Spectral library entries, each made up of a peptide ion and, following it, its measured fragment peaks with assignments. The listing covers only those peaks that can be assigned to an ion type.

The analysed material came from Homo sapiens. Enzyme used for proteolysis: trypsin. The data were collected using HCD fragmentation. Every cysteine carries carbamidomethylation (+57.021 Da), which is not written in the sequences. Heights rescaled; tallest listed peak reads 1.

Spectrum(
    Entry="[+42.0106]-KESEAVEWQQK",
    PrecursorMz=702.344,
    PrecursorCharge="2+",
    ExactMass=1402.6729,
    m_z=np.array([101.071, 102.055, 129.102, 130.086, 143.118, 147.113, 159.091, 171.113, 257.161, 258.145, 275.171, 282.146, 283.133, 300.154, 315.148, 369.179, 385.222, 386.206, 403.230, 498.226, 516.232, 589.310, 686.340, 693.343, 693.830, 718.352, 797.378, 815.378, 817.419, 888.462, 1001.462, 1017.498, 1104.531, 1233.572]),
    int=np.array([0.258, 0.120, 0.550, 0.194, 0.263, 0.704, 0.295, 0.660, 0.221, 0.409, 0.424, 0.167, 0.095, 0.384, 0.098, 0.155, 0.208, 0.201, 0.343, 0.162, 0.124, 0.427, 0.334, 0.204, 0.746, 0.461, 0.101, 0.495, 0.279, 0.388, 0.206, 0.235, 1.000, 0.709]),
    assignment=["imm. Q", "imm. E", "y1-H2O", "y1-NH3", "a1", "y1", "imm. W", "b1", "y2-H2O", "y2-NH3", "y2", "b2-H2O", "b2-NH3", "b2", "internal WQ", "b3-H2O", "y3-H2O", "y3-NH3", "y3", "b4-H2O", "b4", "y4", "b6", "p-H2O++", "p-NH3++", "y5", "b7-H2O", "b7", "y6", "y7", "b8", "y8", "y9", "y10"]
)
Reliability: almost certain, 99%

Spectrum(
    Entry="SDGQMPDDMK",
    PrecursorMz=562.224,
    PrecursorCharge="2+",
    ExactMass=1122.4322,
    m_z=np.array([129.103, 130.087, 147.113, 173.056, 175.072, 186.088, 203.067, 213.088, 242.078, 260.088, 260.143, 278.154, 301.115, 303.134, 328.115, 360.152, 370.136, 388.147, 393.181, 459.155, 508.208, 519.187, 587.250, 605.261, 718.292, 736.302, 847.335, 904.353, 921.381, 1036.405]),
    int=np.array([0.233, 0.082, 0.167, 0.032, 0.200, 0.198, 0.362, 0.059, 0.035, 0.081, 0.023, 0.319, 0.077, 0.054, 0.443, 0.030, 0.119, 0.102, 0.179, 0.245, 0.109, 0.027, 0.080, 1.000, 0.054, 0.406, 0.050, 0.030, 0.105, 0.023]),
    assignment=["y1-H2O", "y1-NH3", "y1", "internal DG", "a2", "internal GQ", "b2", "internal PD", "b3-H2O", "b3", "y2-H2O", "y2", "internal DGQ", "y5++", "internal PDD", "a4", "b4-H2O", "b4", "y3", "internal MPDD", "y4", "b5", "y5-H2O", "y5", "y6-H2O", "y6", "y7-NH3", "y8-NH3", "y8", "y9"]
)
Reliability: almost certain, 99%